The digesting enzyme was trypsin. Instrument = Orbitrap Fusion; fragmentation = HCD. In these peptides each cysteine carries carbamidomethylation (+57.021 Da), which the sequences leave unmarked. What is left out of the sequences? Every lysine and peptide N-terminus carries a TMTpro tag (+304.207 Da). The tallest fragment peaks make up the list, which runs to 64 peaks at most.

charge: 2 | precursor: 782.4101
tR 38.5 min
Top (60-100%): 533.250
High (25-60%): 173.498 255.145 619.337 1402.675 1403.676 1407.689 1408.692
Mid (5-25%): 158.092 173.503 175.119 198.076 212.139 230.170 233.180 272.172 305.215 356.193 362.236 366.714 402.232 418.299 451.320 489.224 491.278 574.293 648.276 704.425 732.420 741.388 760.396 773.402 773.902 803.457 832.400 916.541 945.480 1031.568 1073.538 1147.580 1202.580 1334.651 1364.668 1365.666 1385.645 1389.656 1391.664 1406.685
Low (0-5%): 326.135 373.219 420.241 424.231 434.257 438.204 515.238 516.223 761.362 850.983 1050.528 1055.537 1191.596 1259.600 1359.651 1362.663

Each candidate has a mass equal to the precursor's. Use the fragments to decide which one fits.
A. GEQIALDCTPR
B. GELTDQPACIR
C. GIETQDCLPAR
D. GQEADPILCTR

The answer is GEQIALDCTPR, option A.

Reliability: 0.99
Peak annotations: 175.119 is y_1 | 272.172 is y_2 | 373.219 is y_3 | 533.250 is y_4 | 648.276 is y_5 | 761.362 is y_6 | 832.400 is y_7 | 945.480 is y_8 | 1073.538 is y_9 | 1202.580 is y_10 | 362.236 is b_1 | 491.278 is b_2 | 619.337 is b_3 | 732.420 is b_4 | 803.457 is b_5 | 916.541 is b_6 | 1031.568 is b_7 | 1191.596 is b_8 | 158.092 is y_1-17 | 255.145 is y_2-17 | 356.193 is y_3-17 | 515.238 is y_4-18 | 516.223 is y_4-17 | 1055.537 is y_9-18 | 704.425 is a_4 | 773.402 is precursor-18(2+) | 773.902 is precursor-17(2+) | 305.215 is tag ion